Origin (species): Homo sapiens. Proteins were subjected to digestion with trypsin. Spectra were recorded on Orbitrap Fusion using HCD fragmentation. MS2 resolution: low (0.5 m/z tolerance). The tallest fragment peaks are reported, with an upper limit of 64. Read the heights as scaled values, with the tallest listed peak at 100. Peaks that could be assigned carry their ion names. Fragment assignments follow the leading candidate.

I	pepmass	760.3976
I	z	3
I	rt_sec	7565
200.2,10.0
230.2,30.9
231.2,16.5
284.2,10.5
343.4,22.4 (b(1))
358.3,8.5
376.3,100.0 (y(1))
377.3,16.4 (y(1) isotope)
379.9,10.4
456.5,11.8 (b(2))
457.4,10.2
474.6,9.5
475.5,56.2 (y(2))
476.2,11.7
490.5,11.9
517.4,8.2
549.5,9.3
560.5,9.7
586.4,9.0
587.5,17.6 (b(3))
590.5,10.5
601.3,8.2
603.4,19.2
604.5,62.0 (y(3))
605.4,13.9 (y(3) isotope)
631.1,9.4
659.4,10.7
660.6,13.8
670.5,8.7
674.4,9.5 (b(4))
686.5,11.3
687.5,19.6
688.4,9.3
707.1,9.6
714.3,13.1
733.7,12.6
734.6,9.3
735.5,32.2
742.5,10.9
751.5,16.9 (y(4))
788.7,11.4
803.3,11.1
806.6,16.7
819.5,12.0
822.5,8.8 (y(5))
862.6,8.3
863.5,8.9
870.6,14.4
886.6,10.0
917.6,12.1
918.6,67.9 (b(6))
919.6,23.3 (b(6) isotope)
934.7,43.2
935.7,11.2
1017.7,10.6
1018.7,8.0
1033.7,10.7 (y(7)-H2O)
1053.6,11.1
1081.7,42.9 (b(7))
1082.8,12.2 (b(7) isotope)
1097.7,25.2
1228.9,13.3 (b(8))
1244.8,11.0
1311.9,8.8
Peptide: [+229.1629]-LLMSEDYFTQAM[+15.9949]EVK[+229.1629], fair, 70% / [+229.1629]-LLM[+15.9949]SEDYFTQAMEVK[+229.1629], speculative, 25%
From protein: Leucine-rich PPR motif-containing protein, mitochondrial (LRPPRC, P42704)
Protein positions: 1076-1090
Measured neutral mass: 2278.171 Da